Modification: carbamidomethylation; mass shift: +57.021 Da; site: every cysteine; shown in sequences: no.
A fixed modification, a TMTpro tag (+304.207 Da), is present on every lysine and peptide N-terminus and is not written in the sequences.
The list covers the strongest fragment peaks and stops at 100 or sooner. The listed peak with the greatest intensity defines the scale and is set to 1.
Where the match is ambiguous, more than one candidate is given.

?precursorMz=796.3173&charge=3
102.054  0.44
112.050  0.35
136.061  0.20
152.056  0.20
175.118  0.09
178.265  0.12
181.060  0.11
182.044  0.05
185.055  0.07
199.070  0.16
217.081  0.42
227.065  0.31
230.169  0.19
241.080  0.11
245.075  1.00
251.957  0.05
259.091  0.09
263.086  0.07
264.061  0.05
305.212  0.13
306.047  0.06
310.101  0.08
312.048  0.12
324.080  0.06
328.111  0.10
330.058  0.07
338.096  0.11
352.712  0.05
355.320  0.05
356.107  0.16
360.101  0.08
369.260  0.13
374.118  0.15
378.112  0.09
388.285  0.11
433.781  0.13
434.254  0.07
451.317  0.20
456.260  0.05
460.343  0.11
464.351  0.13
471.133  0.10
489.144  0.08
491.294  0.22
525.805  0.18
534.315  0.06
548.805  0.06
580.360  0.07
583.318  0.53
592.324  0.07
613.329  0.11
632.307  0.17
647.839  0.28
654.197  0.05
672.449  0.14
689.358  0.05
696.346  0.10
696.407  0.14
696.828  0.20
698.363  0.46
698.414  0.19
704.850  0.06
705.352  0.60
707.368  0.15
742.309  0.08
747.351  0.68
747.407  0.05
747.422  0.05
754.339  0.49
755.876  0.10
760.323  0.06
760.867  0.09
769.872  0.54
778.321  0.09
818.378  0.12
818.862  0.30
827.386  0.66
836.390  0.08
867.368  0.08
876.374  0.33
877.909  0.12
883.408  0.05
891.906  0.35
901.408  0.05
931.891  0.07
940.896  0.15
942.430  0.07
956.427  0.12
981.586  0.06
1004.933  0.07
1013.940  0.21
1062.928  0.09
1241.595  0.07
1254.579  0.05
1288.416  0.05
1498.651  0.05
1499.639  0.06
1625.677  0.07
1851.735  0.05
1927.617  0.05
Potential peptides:
- KEDS(+79.97)DEDEDEEDED (prob. 99%)
Modifications: phosphorylation on S4
Calculated mass: 2385.9354 Da
Precursor mass error: -2.2 ppm
Matched intensity: 52%
Cleavage: one end was not made by the enzyme
Annotation:
245.075 y2-H2O
827.386 b9-H3PO4 2+
705.352 b7-H3PO4 2+
769.872 b8-H3PO4 2+
583.318 b5-H3PO4 2+
754.339 b7 2+
102.054 immonium E
891.906 b10-H3PO4 2+
876.374 b9 2+
818.862 b8 2+
647.839 b6-H3PO4 2+
491.294 b3 2+
1013.940 b12-H3PO4 2+
696.828 b6 2+
525.805 b4-H3PO4 2+
632.307 b5 2+
356.107 int EDE-H2O
940.896 b10 2+
374.118 int EDE
433.781 b2 2+
369.260 b1 2+
305.212 tag ion
956.427 b11-H3PO4 2+
241.080 int EE-H2O
259.091 int EE
378.112 y3
1062.928 b12 2+
867.368 b9-H2O 2+
489.144 y4-H2O
360.101 y3-H2O
931.891 b10-H2O 2+
263.086 y2
981.586 b3

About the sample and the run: Sample conditions: fraction: 1. For digestion, trypsin was used. Tandem mass spectra were obtained by HCD.